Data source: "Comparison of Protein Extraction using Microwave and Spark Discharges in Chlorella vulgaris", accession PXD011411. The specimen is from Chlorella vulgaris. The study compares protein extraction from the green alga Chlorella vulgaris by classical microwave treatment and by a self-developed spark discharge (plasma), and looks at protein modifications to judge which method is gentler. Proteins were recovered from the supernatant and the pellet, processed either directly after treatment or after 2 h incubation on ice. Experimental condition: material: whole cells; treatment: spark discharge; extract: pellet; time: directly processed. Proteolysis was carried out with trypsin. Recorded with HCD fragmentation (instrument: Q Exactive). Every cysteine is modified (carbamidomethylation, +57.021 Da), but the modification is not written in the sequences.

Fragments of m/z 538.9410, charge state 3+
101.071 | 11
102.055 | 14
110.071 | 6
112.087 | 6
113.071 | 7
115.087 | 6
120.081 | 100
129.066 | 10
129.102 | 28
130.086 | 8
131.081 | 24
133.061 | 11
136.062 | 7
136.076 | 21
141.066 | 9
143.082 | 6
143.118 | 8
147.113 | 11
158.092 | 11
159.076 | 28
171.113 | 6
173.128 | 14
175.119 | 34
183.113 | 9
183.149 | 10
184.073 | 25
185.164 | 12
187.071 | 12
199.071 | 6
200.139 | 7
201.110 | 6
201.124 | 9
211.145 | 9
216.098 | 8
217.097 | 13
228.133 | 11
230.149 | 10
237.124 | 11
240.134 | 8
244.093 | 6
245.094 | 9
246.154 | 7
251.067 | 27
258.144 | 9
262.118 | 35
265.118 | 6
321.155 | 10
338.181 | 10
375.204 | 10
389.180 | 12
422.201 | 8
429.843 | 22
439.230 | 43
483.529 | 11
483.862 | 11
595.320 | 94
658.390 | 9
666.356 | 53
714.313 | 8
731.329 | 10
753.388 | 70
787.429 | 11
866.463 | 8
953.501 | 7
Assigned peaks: {"y1 +R": 175.12, "y2 +Y": 338.18, "y3 +T": 439.23, "y5 +GV": 595.32, "y6 +A": 666.36, "y7 +S": 753.39, "y9 +SL": 953.50, "b2 +FN": 262.12, "b3 +L": 375.20, "y1-NH3": 158.09, "y2-NH3": 321.16, "y3-NH3": 422.20, "b2-NH3": 245.09, "b7-H2O": 731.33, "int. AG-CO": 101.07, "int. AG": 129.07, "int. GT-CO": 131.08, "int. GT-H2O": 141.07, "int. LG-CO": 143.12, "int. GT": 159.08, "int. LG": 171.11, "int. SL-CO": 173.13, "int. SL-H2O": 183.11, "int. NL-CO": 200.14, "int. SL": 201.12, "int. SAG": 216.10, "int. NL": 228.13, "int. TY-CO": 237.12, "int. GVT-H2O": 240.13, "int. GVT": 258.14, "int. TY": 265.12, "imm E": 102.06, "imm R-NH3": 112.09, "imm F": 120.08, "imm Y": 136.08}
Peptide candidates:
1. FNLGTESLSAGVTYR (confident, 99%)
Chemical formula: C71H111N19O24 | Monoisotopic mass: 1613.8049 Da | Intensity explained: 69% | Bonds covered: 9 of 14 | From protein: Uncharacterized protein (D9Q98_006435, A0A9D4TKD1) | Location: 151-165 | Taxon: Chlorella vulgaris | Neutral mass: 1613.801 Da